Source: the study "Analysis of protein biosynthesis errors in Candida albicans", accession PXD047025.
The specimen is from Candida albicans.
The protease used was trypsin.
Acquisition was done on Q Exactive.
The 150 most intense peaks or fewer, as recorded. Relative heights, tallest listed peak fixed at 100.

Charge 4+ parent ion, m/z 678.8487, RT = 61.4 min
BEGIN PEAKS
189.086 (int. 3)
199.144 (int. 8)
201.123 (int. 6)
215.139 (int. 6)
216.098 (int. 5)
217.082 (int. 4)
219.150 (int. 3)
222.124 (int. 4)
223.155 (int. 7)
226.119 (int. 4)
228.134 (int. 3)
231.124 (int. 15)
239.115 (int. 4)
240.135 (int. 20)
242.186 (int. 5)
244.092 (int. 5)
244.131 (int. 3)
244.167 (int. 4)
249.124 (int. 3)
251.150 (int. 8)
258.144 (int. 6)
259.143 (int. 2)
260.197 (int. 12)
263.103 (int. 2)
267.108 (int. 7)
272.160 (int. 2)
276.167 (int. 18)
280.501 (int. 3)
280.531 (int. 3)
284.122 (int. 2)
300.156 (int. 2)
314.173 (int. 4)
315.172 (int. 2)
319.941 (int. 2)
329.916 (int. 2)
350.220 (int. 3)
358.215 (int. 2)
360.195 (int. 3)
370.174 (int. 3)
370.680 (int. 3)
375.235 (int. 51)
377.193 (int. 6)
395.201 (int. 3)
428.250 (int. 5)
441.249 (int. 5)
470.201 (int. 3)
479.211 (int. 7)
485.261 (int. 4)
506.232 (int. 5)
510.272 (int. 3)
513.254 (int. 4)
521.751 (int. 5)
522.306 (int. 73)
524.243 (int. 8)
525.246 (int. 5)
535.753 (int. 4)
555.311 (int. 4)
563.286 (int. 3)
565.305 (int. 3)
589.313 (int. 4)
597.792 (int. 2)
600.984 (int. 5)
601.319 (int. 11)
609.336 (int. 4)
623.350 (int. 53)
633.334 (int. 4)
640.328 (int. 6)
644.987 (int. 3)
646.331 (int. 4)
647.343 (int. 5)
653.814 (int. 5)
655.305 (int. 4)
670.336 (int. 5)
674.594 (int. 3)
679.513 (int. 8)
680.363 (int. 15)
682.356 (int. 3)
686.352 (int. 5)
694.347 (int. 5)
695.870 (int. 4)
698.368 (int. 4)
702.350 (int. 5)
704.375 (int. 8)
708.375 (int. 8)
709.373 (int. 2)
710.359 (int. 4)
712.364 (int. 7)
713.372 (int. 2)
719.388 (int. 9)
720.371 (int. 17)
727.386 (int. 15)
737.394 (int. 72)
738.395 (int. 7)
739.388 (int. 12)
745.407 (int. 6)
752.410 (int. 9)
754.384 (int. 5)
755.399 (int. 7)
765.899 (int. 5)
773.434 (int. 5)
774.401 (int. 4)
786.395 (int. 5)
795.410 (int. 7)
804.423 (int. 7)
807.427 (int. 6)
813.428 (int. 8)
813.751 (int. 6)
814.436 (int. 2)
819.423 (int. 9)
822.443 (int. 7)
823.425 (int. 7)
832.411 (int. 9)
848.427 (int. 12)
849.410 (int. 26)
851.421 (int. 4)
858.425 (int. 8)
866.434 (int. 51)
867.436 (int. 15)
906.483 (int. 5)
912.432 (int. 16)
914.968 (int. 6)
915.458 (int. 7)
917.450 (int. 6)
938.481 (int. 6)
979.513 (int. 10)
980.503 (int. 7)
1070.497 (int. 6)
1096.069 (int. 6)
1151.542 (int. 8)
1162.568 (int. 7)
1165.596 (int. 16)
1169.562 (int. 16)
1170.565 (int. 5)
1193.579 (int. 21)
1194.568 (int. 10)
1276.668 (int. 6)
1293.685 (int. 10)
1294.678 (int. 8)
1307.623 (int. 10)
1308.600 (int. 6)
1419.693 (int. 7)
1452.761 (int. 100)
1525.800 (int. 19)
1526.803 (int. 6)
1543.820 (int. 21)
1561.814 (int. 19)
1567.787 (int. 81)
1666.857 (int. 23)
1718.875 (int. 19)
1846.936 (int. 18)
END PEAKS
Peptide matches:
1. EKHEGGFD[Carbamidomethyl]LVHIKDALENTFVTR | about even
2. EKHE[Carbamidomethyl]GGFDLVHIKDALENTFVTR | less likely
Peak labels for the first candidate: 201.123 = int(VT); 216.098 = int(NT); 223.155 = int(HI-CO); 239.115 = int(HE-CO); 240.135 = b2-H2O; 242.186 = int(IK); 244.092 = int(EN); 244.131 = int(KD); 249.124 = int(TF); 251.150 = int(HI); 258.144 = b2; 259.143 = y2-NH3; 267.108 = int(HE); 276.167 = y2; 300.156 = int(DAL); 314.173 = int(ALE); 350.220 = int(LVH); 358.215 = y3-NH3; 360.195 = y6-H2O++; 375.235 = y3; 377.193 = b3-H2O; 395.201 = b3; 428.250 = int(IKDA); 470.201 = b8-H2O++; 479.211 = b8++; 506.232 = b4-H2O; 522.306 = y4; 524.243 = b4; 525.246 = b4 M+1; 535.753 = b9++; 623.350 = y5; 647.343 = y11++; 653.814 = b11++; 674.594 = prec-NH3++++; 710.359 = b12++; 719.388 = y6-H2O; 720.371 = y6-NH3; 737.394 = y6; 738.395 = y6 M+1; 765.899 = b13-NH3++; 774.401 = b13++; 813.428 = y14-NH3++; 848.427 = y7-H2O; 849.410 = y7-NH3; 858.425 = b15-H2O++; 866.434 = y7; 867.436 = y7 M+1; 914.968 = b16-H2O++; 915.458 = b16-NH3++; 979.513 = y8; 1070.497 = b9; 1151.542 = b10-H2O; 1165.596 = y10; 1169.562 = b10; 1170.565 = b10 M+1; 1276.668 = y11-NH3; 1293.685 = y11; 1294.678 = y11 M+1; 1419.693 = b12; 1525.800 = y13-H2O; 1526.803 = y13-H2O M+1; 1543.820 = y13; 1846.936 = b16